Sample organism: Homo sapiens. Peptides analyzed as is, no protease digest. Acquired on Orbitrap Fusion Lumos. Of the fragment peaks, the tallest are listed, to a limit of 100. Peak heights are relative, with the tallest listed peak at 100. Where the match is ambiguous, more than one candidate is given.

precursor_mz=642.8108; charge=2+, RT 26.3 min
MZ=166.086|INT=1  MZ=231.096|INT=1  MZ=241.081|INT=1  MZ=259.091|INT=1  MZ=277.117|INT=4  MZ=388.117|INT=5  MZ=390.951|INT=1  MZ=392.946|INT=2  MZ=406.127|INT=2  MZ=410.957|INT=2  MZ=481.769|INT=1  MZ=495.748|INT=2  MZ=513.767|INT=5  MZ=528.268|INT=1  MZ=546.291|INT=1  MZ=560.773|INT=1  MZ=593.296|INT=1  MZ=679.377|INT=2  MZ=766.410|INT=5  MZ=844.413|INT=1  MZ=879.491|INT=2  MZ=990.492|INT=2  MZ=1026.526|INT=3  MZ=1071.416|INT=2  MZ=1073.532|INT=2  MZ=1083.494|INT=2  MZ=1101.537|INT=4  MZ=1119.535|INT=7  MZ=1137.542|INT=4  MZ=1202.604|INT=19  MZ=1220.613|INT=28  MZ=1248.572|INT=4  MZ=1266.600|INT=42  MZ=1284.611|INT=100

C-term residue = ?
Phenylalanine (F)

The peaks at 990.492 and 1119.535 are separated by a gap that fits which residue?
The gap is 129.043, which matches glutamate (E), residue mass 129.043.

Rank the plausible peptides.
1) EEM(ox)LSKKQEF [99%]

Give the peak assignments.
166.086 = y1+, 679.377 = y5+, 766.410 = y6+, 879.491 = y7+, 1026.526 = y8+, 513.767 = y8++, 259.091 = b2+, 406.127 = b3+, 990.492 = b8+, 495.748 = b8++, 1119.535 = b9+, 277.117 = y2-H2O+, 481.769 = y8-CH4SO++, 241.081 = b2-H2O+, 388.117 = b3-H2O+, 231.096 = a2+, 1284.611 = precursor+

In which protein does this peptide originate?
Charged multivesicular body protein 4b (CHMP4B, Q9H444), residues 33 to 42.